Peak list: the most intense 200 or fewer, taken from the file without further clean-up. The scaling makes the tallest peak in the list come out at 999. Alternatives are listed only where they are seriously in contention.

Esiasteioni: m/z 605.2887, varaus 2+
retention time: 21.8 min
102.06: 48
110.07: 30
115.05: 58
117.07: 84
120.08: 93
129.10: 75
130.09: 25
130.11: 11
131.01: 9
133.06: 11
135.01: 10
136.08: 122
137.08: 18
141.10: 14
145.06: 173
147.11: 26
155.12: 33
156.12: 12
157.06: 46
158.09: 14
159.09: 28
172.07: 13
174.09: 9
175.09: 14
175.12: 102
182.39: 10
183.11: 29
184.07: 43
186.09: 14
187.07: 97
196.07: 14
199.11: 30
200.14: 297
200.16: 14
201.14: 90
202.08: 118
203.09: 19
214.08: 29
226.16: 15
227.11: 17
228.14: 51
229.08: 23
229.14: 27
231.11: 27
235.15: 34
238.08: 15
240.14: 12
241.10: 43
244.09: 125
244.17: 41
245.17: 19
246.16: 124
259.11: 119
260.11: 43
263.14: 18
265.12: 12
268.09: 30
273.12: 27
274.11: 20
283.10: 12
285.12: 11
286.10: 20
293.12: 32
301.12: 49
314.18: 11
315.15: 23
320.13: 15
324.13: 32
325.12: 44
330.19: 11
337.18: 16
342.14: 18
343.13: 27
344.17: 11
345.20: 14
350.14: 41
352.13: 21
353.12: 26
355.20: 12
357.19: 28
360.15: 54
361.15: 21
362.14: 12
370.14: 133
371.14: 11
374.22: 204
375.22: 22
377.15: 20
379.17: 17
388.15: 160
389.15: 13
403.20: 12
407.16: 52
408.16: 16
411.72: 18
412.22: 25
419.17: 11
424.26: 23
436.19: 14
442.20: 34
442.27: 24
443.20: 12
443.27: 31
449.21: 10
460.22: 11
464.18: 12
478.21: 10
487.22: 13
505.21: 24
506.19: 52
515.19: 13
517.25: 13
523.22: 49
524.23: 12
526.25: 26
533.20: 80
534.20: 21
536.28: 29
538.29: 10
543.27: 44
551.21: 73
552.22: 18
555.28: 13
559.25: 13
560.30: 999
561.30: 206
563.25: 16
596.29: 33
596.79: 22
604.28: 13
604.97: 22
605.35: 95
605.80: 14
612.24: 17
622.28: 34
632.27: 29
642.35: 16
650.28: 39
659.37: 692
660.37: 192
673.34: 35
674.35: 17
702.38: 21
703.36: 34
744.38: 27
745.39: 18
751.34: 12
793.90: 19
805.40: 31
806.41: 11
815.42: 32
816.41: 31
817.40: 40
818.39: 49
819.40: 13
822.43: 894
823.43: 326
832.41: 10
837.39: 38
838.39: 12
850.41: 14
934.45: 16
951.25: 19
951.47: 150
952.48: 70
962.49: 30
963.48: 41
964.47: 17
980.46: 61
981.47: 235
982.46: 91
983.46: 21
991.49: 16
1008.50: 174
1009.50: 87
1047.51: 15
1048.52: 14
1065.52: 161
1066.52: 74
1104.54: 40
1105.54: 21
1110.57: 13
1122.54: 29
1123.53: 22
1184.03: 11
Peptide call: SGGGEYVWQAR (prob. 0.99)
Modified residues: none | Elemental formula: C53H76N16O17 | Error: +4.5 ppm | Backbone bonds with an ion: 10 of 10 | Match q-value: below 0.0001 | From protein: Lipoprotein (C3Y92_10365, A0A4P6HKD9) | Residues whose order the peaks leave open: none
Identified fragments: {"102.06": "imm. E", "115.05": "internal-GG", "117.07": "a2", "136.08": "imm. Y", "137.08": "imm. Y iso1", "145.06": "b2", "158.09": "y1-17", "159.09": "imm. W", "172.07": "internal-GGG", "174.09": "a3", "175.12": "y1", "184.07": "b3-18", "187.07": "internal-GE", "202.08": "b3", "203.09": "b3 iso1", "231.11": "a4", "235.15": "internal-YV-28", "241.10": "b4-18", "244.09": "internal-GGE", "246.16": "y2", "259.11": "b4", "260.11": "b4 iso1", "263.14": "internal-YV", "265.12": "internal-EY-28", "293.12": "internal-EY", "301.12": "internal-GGGE", "315.15": "internal-WQ", "330.19": "y5(2+)", "350.14": "internal-GEY", "357.19": "y3-17", "360.15": "a5", "370.14": "b5-18", "371.14": "b5-18 iso1", "374.22": "y3", "375.22": "y3 iso1", "388.15": "b5", "389.15": "b5 iso1", "407.16": "internal-GGEY", "408.16": "internal-GGEY iso1", "411.72": "y6(2+)", "449.21": "internal-GEYV", "523.22": "a6", "533.20": "b6-18", "534.20": "b6-18 iso1", "543.27": "y4-17", "551.21": "b6", "552.22": "b6 iso1", "560.30": "y4", "561.30": "y4 iso1", "596.29": "parent-18(2+)", "596.79": "parent-18(2+) iso1", "622.28": "a7", "632.27": "b7-18", "650.28": "b7", "659.37": "y5", "660.37": "y5 iso1", "805.40": "y6-17", "806.41": "y6-17 iso1", "822.43": "y6", "823.43": "y6 iso1", "934.45": "y7-17", "951.47": "y7", "952.48": "y7 iso1", "1008.50": "y8", "1009.50": "y8 iso1", "1047.51": "y9-18", "1048.52": "y9-18 iso1", "1065.52": "y9", "1066.52": "y9 iso1", "1104.54": "y10-18", "1105.54": "y10-18 iso1", "1122.54": "y10"}

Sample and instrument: The sample: material: cells; genotype: wild type; treatment: electron donor: ethanol; dose: 20 mM; medium: sulfate basal medium with cobalt and vitamin B12; time: mid-exponential phase. Enzyme used for proteolysis: trypsin. The fragmentation method was HCD, and the measurements were made on Orbitrap Exploris 480.